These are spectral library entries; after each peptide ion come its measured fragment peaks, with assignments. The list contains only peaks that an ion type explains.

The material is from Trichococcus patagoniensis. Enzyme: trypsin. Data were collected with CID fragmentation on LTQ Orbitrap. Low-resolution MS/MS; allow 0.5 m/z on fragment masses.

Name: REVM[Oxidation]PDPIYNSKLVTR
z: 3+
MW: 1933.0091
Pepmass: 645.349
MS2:
- 276.12 (3) <y2>;
- 421.20 (11) <b7²⁺>;
- 488.09 (10) <y4>;
- 490.81 (12) <y8²⁺>;
- 532.30 (11) <b4>;
- 595.80 (100) <y10²⁺>;
- 703.34 (9) <y6>;
- 744.27 (80) <b6>;
- 745.22 (5) <b6 13C>;
- 817.26 (8) <y7>;
- 954.38 (13) <b8>;
- 980.45 (17) <y8>;
- 981.29 (4) <y8 13C>;
- 1117.49 (6) <b9>;
- 1190.54 (5) <y10>;
- 1191.71 (2) <y10 13C>
//
Reliability: near certain

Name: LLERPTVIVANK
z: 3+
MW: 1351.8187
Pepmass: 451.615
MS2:
- 198.92 (4) <a2>;
- 226.90 (9) <b2>;
- 272.69 (2) <y5²⁺>;
- 332.16 (4) <y3>;
- 355.71 (2) <b6²⁺>;
- 396.31 (3) <b7-H2O²⁺>;
- 405.20 (5) <b7²⁺>;
- 431.22 (9) <y4>;
- 461.70 (5) <b8²⁺>;
- 499.32 (3) <y9²⁺>;
- 511.26 (2) <b9²⁺>;
- 544.24 (5) <y5>;
- 554.93 (4) <y10-H2O²⁺>;
- 563.89 (100) <y10²⁺>;
- 620.39 (16) <y11²⁺>;
- 643.26 (2) <y6>;
- 710.24 (3) <b6>;
- 809.20 (12) <b7>;
- 922.45 (3) <b8>
//
Reliability: near certain

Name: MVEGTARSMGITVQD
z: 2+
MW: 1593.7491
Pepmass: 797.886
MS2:
- 244.87 (4) <y2-NH3>;
- 261.94 (14) <y2>;
- 461.89 (21) <y4>;
- 589.02 (2) <b6>;
- 667.17 (9) <b13²⁺>;
- 731.27 (22) <b14²⁺>;
- 763.03 (10) <y7>;
- 850.10 (11) <y8>;
- 963.34 (15) <b9>;
- 1006.40 (3) <y9>;
- 1077.35 (5) <y10>;
- 1133.40 (100) <b11>;
- 1234.29 (8) <b12>;
- 1315.51 (3) <b13-H2O>;
- 1333.43 (49) <b13>
//
Reliability: near certain

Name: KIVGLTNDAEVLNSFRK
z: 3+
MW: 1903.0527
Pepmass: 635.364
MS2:
- 242.09 (26) <b2>;
- 303.06 (16) <y2>;
- 570.75 (100) <b11²⁺>;
- 646.78 (47) <y11²⁺>;
- 697.36 (78) <y12²⁺>;
- 782.52 (81) <y14²⁺>;
- 831.84 (60) <y15²⁺>;
- 888.80 (65) <y16²⁺>;
- 1041.47 (42) <b10>;
- 1063.44 (16) <y9>
//
Reliability: near certain

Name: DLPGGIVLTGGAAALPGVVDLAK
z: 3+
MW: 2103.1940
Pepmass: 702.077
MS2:
- 399.68 (15) <y8²⁺>;
- 561.58 (10) <b13²⁺>;
- 596.98 (57) <b14²⁺>;
- 619.86 (10) <y14²⁺>;
- 626.28 (11) <y6-H2O>;
- 627.22 (18) <y6-NH3>;
- 628.19 (6) <y6-NH3 13C>;
- 652.13 (6) <b7>;
- 653.50 (88) <b15²⁺>;
- 670.28 (7) <y15²⁺>;
- 726.98 (5) <y16²⁺>;
- 776.50 (13) <y17²⁺>;
- 798.32 (100) <y8>;
- 938.38 (42) <y21²⁺>;
- 980.50 (8) <b11>;
- 982.36 (12) <y10>;
- 1122.49 (8) <b13>;
- 1193.41 (30) <b14>;
- 1306.62 (14) <b15>
//
Reliability: near certain